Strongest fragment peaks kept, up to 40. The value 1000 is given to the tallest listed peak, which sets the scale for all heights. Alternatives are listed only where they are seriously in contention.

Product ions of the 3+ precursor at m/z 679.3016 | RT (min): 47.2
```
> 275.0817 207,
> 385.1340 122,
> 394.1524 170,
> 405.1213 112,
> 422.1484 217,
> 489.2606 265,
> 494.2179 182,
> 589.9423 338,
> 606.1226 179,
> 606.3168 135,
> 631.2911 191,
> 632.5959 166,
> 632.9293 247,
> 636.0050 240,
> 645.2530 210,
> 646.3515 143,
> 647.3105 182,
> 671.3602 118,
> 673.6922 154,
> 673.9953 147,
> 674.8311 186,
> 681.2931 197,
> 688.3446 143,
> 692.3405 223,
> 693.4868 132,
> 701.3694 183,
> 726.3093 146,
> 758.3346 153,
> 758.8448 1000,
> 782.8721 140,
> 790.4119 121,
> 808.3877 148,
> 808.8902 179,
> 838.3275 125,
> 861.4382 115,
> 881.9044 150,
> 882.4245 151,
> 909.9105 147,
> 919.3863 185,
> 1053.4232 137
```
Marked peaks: y9++ = 489.2606, y13++ = 758.3346, y16++ = 909.9105, b3 = 275.0817, b4 = 422.1484
Shortlist:
#1 C[+57.0215]GGFVAWNS[+79.9663]LGQPHVNGR (fairly confident, 90%)
Modifications: carbamidomethylation on C1 and phosphorylation on S9
Molecular formula: C85H127N28O27PS
Theoretical neutral mass: 2034.8884 Da
Precursor mass error: -2.7 ppm
Explained intensity: 13%
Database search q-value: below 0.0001
From protein: Protein phosphatase Mn(2+)-dependent 1K (PPM1K, Q8N3J5)
Protein positions: 240-257
Taxon: Homo sapiens
Residues the ladder does not order: C1-G2, A6-S9, L10-R18

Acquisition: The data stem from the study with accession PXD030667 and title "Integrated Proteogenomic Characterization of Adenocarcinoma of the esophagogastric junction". Material from Homo sapiens was analysed. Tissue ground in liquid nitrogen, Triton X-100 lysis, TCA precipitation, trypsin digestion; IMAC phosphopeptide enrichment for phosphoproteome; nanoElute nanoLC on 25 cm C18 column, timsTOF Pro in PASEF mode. Digestion: trypsin.